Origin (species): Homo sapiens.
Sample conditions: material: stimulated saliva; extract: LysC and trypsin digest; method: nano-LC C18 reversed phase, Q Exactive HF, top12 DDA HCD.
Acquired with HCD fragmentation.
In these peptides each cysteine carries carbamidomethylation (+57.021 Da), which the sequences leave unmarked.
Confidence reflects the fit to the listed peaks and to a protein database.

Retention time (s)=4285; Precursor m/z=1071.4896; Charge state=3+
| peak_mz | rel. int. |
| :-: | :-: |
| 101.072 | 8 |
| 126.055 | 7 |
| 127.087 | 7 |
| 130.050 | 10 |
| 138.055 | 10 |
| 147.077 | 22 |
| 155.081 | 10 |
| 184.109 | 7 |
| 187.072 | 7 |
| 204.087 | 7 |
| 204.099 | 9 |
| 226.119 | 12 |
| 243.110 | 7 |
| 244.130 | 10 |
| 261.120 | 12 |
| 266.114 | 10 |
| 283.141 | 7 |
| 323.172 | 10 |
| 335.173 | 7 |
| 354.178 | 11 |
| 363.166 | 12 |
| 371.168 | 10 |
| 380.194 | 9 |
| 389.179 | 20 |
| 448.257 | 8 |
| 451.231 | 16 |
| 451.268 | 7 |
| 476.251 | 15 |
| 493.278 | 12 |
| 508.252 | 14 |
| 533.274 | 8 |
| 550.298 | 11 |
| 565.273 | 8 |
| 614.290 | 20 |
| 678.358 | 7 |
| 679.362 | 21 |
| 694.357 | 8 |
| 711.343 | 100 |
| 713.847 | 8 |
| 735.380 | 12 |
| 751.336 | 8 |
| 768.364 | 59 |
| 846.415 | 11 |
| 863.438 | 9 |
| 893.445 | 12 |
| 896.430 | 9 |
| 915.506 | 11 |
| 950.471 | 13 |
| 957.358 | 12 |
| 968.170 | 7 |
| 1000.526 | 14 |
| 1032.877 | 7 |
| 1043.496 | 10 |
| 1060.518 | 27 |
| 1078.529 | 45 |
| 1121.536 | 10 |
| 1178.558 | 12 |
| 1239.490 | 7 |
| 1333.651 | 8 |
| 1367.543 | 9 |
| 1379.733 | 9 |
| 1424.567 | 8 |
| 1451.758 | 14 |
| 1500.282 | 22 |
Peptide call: QGPPLGGQQSQPSAGDGNQDDGPQQGPPQQGGQ [strong]
Modifications: none; Theoretical neutral mass: 3211.4151 Da; Matched intensity: 71%; Precursor neutral mass: 3211.447 Da; Stretches of unproven order: Q1-P3, G7-Q8, P12-A14, G15-D21, P23-Q24, P28-Q29
Peaks accounted for:
- y1, 147.077
- y2, 204.099
- y3, 261.120
- y4, 389.179
- y6, 614.290
- y7, 711.343
- y8, 768.364
- y9, 896.430
- y11, 1121.536
- y12, 1178.558
- b3, 283.141
- b4, 380.194
- b5, 493.278
- b6, 550.298
- b8, 735.380
- b9, 863.438
- b10, 950.471
- b11, 1078.529
- b14, 1333.651
- y1-NH3, 130.050
- y2-NH3, 187.072
- y3-H2O, 243.110
- y4-H2O, 371.168
- y8-NH3, 751.336
- b3-NH3, 266.114
- b4-NH3, 363.166
- b5-NH3, 476.251
- b6-NH3, 533.274
- b9-NH3, 846.415
- b11-H2O, 1060.518
- a1, 101.072
- int GP-CO, 127.087
- int GP, 155.081
- int QP, 226.119
- int PPQ, 323.172
- int PQQ, 354.178
- int PPQQ, 451.231
- int PQQGP, 508.252
- int PPQQGG, 565.273